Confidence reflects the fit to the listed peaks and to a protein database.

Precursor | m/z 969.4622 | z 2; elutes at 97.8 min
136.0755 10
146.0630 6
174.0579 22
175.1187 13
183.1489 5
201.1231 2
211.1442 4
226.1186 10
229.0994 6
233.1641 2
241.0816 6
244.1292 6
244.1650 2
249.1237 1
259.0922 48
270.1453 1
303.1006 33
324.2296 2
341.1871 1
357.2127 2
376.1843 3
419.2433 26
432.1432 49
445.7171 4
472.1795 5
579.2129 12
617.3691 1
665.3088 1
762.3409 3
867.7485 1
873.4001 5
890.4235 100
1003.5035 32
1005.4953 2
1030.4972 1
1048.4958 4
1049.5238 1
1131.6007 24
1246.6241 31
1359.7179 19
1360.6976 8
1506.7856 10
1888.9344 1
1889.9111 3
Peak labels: a1 = 146.0630; b1 = 174.0579; y1 = 175.1187; internal-LP-28 = 183.1489; internal-LP = 211.1442; internal-PQ = 226.1186; internal-EE-18 = 241.0816; internal-DK = 244.1292; internal-EE = 259.0922; b2 = 303.1006; internal-LDK = 357.2127; internal-FLD = 376.1843; y3 = 419.2433; b3 = 432.1432; y7^2 = 445.7171; b4 = 579.2129; y5 = 665.3088; y7-17 = 873.4001; y7 = 890.4235; y8 = 1003.5035; b8-18 = 1030.4972; b8 = 1048.4958; y9 = 1131.6007; y10 = 1246.6241; y11 = 1359.7179; y12 = 1506.7856
Putative peptide: [Acetyl]-MEEFLDKLPQMDLMR
Confidence in the match: 0.99
Modified residues: acetylation on the N-terminus
Theoretical neutral mass: 1936.9097 Da
Precursor mass error: +0.1 ppm
Measured neutral mass: 1936.910 Da
Residues the ladder does not order: P9-Q10, M11-D12, L13-M14

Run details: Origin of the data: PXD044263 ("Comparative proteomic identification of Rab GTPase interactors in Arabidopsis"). The biological source of the sample is Arabidopsis thaliana. Sample conditions: strain: Col-0; material: roots; treatment: naphthyl acetic acid; dose: 5 µM; time: 3 days after treatment (17 days growth); medium: 0.3x Murashige and Skoog, 1% sucrose, liquid; extract: anti-GFP co-immunoprecipitation of crosslinked microsomes. The digestion used trypsin. Mass spectrometer used: Q Exactive.